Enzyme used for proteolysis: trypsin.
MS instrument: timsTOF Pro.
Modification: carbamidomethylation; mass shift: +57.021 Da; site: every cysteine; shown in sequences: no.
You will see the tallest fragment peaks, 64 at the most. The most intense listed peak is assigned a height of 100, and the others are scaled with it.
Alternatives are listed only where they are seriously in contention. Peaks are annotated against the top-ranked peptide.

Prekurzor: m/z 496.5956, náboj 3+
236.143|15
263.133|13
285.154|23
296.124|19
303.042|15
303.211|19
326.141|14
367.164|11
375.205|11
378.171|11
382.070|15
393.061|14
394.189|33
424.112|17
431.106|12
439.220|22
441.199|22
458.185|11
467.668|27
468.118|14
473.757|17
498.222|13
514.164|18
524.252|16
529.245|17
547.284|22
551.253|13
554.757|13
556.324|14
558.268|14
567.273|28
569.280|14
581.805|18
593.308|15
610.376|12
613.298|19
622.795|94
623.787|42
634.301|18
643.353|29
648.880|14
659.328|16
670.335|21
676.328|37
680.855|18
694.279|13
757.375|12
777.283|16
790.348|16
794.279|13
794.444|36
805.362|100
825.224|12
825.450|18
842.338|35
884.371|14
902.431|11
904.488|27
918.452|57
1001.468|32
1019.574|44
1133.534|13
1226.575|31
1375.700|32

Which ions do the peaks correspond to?
ion	m/z
y2	303.211
y6-H2O++	394.189
y4	547.284
y9-H2O++	558.268
y9++	567.273
y10-NH3++	622.795
y5	676.328
b7-H2O	794.444
y6	805.362
y7	918.452
y9	1133.534

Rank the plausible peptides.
{"ILQNTIEEEDKR": "99%"}

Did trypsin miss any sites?
Missed after K11; count 1.

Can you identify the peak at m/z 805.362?
At m/z 805.362 the ion is y6, which denotes the last 6 residues (EEEDKR), charge 1+.

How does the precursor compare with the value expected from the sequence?
With a calculated m/z of 496.5949, the error comes to +1.5 ppm.

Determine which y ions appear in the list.
y2, y4, y5, y6, y7 and y9.